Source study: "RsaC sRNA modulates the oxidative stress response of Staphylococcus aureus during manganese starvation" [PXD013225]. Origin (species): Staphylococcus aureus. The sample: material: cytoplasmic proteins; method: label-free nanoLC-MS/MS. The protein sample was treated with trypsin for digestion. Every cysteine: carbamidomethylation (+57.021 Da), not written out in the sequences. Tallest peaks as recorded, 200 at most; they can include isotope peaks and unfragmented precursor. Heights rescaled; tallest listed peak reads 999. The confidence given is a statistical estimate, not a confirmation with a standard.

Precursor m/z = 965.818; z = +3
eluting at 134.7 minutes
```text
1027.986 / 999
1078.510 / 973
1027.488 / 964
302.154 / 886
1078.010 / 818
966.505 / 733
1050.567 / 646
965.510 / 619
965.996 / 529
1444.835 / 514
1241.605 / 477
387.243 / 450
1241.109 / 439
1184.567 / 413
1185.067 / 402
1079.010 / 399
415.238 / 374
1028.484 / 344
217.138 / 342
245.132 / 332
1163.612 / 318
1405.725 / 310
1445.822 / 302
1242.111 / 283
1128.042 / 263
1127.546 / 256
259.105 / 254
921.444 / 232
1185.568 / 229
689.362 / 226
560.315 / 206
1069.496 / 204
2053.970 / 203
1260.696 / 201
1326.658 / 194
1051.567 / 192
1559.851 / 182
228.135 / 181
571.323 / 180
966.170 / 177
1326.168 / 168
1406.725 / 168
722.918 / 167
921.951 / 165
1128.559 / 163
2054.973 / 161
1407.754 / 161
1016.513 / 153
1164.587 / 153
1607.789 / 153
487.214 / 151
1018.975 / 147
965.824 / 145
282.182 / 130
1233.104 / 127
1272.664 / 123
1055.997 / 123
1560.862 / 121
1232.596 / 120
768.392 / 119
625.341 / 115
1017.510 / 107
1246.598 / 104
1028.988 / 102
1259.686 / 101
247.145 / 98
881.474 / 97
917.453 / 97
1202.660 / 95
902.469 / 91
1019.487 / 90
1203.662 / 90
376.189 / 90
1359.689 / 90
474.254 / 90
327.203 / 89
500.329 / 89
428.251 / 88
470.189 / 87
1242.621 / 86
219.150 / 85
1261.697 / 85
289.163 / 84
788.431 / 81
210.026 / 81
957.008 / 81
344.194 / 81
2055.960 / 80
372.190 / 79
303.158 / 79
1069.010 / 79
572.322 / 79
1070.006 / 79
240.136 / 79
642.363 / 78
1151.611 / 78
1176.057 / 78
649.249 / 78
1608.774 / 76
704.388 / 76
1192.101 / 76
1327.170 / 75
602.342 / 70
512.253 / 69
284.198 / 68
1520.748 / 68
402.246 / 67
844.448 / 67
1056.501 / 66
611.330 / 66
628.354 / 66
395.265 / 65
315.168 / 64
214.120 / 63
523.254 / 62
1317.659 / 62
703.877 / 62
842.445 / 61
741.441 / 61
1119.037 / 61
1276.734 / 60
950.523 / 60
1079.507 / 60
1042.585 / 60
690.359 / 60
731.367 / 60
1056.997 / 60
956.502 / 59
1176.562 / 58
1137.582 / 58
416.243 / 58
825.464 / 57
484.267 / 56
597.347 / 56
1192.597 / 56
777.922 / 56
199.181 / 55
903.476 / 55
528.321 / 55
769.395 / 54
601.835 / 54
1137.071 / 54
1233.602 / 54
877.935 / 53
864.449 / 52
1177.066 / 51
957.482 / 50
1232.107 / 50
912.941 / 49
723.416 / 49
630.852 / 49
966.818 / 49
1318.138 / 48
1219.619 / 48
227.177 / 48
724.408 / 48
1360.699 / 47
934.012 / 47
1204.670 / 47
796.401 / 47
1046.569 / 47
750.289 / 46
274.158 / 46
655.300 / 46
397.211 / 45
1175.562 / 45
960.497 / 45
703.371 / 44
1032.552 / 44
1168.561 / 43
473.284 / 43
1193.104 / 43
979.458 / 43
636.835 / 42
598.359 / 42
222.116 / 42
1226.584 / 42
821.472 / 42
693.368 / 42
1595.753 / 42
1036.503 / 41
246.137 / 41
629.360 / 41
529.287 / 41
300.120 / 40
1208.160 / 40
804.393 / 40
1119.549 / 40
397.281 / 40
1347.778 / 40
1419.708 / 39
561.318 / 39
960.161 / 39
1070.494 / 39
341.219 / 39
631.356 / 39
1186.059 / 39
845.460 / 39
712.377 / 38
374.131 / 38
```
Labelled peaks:
- y(2), 289.163
- y(3), 402.246
- y(4), 473.284
- y(5), 560.315
- y(6), 689.362
- y(7), 788.431
- y(8), 902.469
- y(9), 1016.513
- y(13), 1405.725
- y(13)++, 703.371
- y(14), 1520.748
- y(15), 1607.789
- y(15)++, 804.393
- y(16)++, 877.935
- y(17)++, 921.444
- y(19), 2053.970
- y(19)++, 1027.488
- y(20)++, 1078.010
- y(21)++, 1127.546
- y(22)++, 1184.567
- y(23)++, 1241.109
- y(25)++, 1326.168
- b(2), 245.132
- b(3), 302.154
- b(4), 415.238
- b(5), 528.321
- b(6), 642.363
- b(7), 741.441
- b(22)++, 1168.561
- y(17)-NH3++, 912.941
- y(19)-NH3++, 1018.975
- y(20)-H2O++, 1069.010
- y(20)-NH3++, 1069.496
- y(21)-NH3++, 1119.037
- y(22)-H2O++, 1175.562
- y(22)-NH3++, 1176.057
- y(23)-H2O++, 1232.107
- y(23)-NH3++, 1232.596
- y(25)-NH3++, 1317.659
- b(6)-NH3, 625.341
- b(7)-NH3, 724.408
- b(8)-NH3, 825.464
- a(2), 217.138
- a(3), 274.158
- a(4), 387.243
- a(5), 500.329
- precursor+++, 965.824
- internal IL-CO, 199.181
- internal NV, 214.120
- internal IL, 227.177
- internal LN, 228.135
- internal GIL, 284.198
- internal PDS, 300.120
- internal NVT, 315.168
- internal LNV, 327.203
- internal ILN, 341.219
- internal LNVT, 428.251
- internal PDSFSD, 649.249
- b(2) iso1, 246.137
- b(3) iso1, 303.158
- b(4) iso1, 416.243
- y(5) iso1, 561.318
- y(13)++ iso1, 703.877
- y(8) iso1, 903.476
- y(17)++ iso1, 921.951
- y(9) iso1, 1017.510
- y(19)++ iso1, 1027.986
- y(19)++ iso2, 1028.484
- y(19)++ iso3, 1028.988
- y(20)-NH3++ iso1, 1070.006
- y(20)++ iso1, 1078.510
- y(20)++ iso2, 1079.010
- y(20)++ iso3, 1079.507
- y(21)-NH3++ iso1, 1119.549
- y(21)++ iso1, 1128.042
- y(22)-NH3++ iso1, 1176.562
- y(22)-NH3++ iso2, 1177.066
- y(22)++ iso1, 1185.067
- y(22)++ iso2, 1185.568
- y(23)-NH3++ iso1, 1233.104
- y(23)-NH3++ iso2, 1233.602
- y(23)++ iso1, 1241.605
- y(23)++ iso2, 1242.111
- y(23)++ iso3, 1242.621
- y(13) iso1, 1406.725
- y(19) iso1, 2054.973
- y(19) iso2, 2055.960
Sequence: IMGILNVTPDSFSDGGKFNNVESAINR [firm]
Calculated monoisotopic mass: 2894.4233 Da
Share of listed intensity explained: 58%
Taxon: Staphylococcus aureus
Order not fixed by the main ion series: I1-M2, P9-D10, G15-F18, N26-R27